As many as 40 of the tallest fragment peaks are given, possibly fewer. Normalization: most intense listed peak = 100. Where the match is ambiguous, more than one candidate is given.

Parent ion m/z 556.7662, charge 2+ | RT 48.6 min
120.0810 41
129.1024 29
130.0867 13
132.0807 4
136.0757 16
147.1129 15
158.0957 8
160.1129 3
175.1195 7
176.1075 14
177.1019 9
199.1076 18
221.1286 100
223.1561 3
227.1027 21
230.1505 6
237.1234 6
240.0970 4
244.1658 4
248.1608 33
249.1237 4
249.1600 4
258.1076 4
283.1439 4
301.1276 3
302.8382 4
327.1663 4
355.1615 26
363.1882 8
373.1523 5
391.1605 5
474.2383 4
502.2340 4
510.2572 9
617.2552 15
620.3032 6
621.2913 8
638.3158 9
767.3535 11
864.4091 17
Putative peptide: TFPEQFDTK
Chance of being right: 99%
Chemical formula: C51H73N11O17
Calculated mass: 1111.5186 Da
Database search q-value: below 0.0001
Source protein: Dipeptidase E (pepE, B4EWD8)
Species: Proteus mirabilis
Order not fixed by the main ion series: T1-F2
Identified fragments: 147.1129 y1, 248.1608 y2, 363.1882 y3, 510.2572 y4, 638.3158 y5, 767.3535 y6, 864.4091 y7, 249.1237 b2, 129.1024 y1-H2O, 130.0867 y1-NH3, 230.1505 y2-H2O, 620.3032 y5-H2O, 621.2913 y5-NH3, 221.1286 a2, 199.1076 int(PE-CO), 227.1027 int(PE), 240.0970 int(EQ-H2O), 258.1076 int(EQ), 355.1615 int(PEQ), 391.1605 int(QFD), 502.2340 int(FPEQ), 617.2552 int(PEQFD), 120.0810 immonium F

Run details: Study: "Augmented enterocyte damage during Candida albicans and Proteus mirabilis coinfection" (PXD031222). The study's record names Candida albicans and Proteus mirabilis HI4320. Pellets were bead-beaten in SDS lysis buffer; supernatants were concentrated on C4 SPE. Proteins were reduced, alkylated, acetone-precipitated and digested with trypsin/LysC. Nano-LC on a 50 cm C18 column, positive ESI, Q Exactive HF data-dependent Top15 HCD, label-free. Conditions of this sample: strain: HI4320; medium: KBM cell culture medium; treatment: none (unconditioned medium); time: 5 h. The proteins had been digested by trypsin. The mass spectrometer was Q Exactive HF.